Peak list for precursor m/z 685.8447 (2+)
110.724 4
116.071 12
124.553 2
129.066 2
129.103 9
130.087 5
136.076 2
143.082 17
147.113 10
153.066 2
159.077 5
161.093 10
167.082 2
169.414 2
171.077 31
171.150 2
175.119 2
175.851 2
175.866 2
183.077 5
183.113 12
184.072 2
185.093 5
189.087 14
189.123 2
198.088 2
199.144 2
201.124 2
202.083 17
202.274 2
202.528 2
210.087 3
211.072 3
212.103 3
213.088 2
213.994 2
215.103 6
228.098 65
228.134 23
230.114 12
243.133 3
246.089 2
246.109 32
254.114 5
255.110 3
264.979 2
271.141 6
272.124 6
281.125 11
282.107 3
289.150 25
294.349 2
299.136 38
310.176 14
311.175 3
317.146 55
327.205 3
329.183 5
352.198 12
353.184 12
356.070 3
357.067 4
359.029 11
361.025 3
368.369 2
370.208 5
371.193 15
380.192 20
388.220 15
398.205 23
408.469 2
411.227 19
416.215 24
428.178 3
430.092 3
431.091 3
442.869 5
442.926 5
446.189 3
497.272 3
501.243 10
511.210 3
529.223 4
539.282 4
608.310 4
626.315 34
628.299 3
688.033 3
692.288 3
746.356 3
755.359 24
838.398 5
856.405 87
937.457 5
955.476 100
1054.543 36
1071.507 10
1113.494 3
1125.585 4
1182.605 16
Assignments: 147.11 = y1 +K | 310.18 = y2 +Y | 411.23 = y3 +T | 539.28 = y4 +Q | 626.32 = y5 +S | 755.36 = y6 +E | 856.41 = y7 +T | 955.48 = y8 +V | 1054.54 = y9 +V | 1125.59 = y10 +A | 1182.61 = y11 +G | 189.09 = b2 +ST | 246.11 = b3 +G | 317.15 = b4 +A | 416.22 = b5 +V | 129.10 = y1-H2O | 130.09 = y1-NH3 | 608.31 = y5-H2O | 838.40 = y7-H2O | 937.46 = y8-H2O | 171.08 = b2-H2O | 228.10 = b3-H2O | 299.14 = b4-H2O | 398.21 = b5-H2O | 497.27 = b6-H2O | 161.09 = a2 | 289.15 = a4 | 388.22 = a5 | 129.07 = internal GA | 159.08 = internal TG | 171.15 = internal VV-CO | 183.11 = internal VT-H2O | 199.14 = internal VV | 201.12 = internal VT | 212.10 = internal QT-H2O | 228.13 = internal GAV | 230.11 = internal QT | 327.21 = internal GAVV | 329.18 = internal TGAV | 446.19 = internal TESQ | 136.08 = imm Y
Candidate sequences: {"STGAVVTESQTYK": "99%"}
Modifications: none
Elemental formula: C58H95N15O23
Monoisotopic mass: 1369.6725 Da
Backbone bonds with an ion: 11 of 12
Source protein: E3 ubiquitin-protein ligase HERC2 (HERC2, O95714)
Protein positions: 2540-2552
Organism: Homo sapiens
Measured neutral mass: 1369.675 Da

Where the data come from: Species: Homo sapiens. Fragmented using HCD.